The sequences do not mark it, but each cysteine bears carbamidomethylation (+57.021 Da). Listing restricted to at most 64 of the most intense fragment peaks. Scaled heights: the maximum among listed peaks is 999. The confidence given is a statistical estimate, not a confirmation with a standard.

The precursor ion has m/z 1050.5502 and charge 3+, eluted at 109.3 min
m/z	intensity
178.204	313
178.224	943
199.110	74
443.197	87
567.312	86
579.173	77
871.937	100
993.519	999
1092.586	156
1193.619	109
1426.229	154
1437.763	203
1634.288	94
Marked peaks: 993.519 = y8, 1092.586 = y9 +V, 1193.619 = y10 +T, 1437.763 = y12 +PF, 567.312 = internal PIDLQ
Likeliest peptide: ISVPIDLQK[GG]VDQFDPFTVPTISFICR, possible
Observed mass: 3148.629 Da

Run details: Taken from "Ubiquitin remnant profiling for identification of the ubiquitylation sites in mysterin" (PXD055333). organism=Homo sapiens. Experimental condition: strain: HEK293T; material: cells; genotype: mysterin RZ finger mutant (H4509A) overexpression; extract: K-ε-GG ubiquitin remnant peptide enrichment. The digestion used trypsin. The spectra come from Orbitrap Fusion Lumos, and fragmentation was by HCD.